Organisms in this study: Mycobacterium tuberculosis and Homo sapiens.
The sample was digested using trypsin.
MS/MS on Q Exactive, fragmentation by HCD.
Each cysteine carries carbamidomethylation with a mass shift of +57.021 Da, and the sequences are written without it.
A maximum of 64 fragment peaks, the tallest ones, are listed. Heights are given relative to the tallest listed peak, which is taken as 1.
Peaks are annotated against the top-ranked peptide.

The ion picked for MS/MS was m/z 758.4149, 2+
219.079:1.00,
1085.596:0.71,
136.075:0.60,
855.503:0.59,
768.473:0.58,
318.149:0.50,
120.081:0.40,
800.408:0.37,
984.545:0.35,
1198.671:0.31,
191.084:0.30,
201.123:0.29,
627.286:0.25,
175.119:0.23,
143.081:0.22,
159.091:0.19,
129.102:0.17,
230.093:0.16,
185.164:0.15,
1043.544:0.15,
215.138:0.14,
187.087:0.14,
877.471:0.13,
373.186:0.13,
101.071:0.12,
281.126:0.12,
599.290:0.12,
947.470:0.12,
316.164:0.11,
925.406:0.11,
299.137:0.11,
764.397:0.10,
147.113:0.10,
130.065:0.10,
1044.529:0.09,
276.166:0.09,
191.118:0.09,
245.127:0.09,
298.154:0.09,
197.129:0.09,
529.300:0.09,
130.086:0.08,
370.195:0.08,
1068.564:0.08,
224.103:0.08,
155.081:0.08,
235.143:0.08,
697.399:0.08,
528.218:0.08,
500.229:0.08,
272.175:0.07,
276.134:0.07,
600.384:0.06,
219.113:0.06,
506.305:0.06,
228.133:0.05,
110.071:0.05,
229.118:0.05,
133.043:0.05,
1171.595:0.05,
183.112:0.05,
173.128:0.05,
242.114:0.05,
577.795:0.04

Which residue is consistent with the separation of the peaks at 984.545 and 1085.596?
Gap 101.051: threonine (T), residue mass 101.048.

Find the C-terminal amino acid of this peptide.
Arginine, written R.

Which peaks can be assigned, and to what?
{"101.07": "Imm-Q", "143.08": "internal AA", "175.12": "y1", "191.08": "a2", "197.13": "internal IT-H2O", "215.14": "internal IT", "219.08": "b2", "318.15": "b3", "600.38": "y5", "768.47": "y7", "855.50": "y8", "984.55": "y9", "1068.56": "y10-NH3", "1085.60": "y10", "1198.67": "y11"}

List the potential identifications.
- SMVITESPAALQLR (confident, 99%)

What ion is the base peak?
The ion b2 accounts for m/z 219.079: the first 2 residues (SM), charge 1+.

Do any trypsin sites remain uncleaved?
The peptide contains none.

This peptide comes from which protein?
Stomatin (STOM, P27105, Homo sapiens), residues 238 to 251.

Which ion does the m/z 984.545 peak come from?
m/z 984.545, ion y9, the last 9 residues (ESPAALQLR), charge 1+.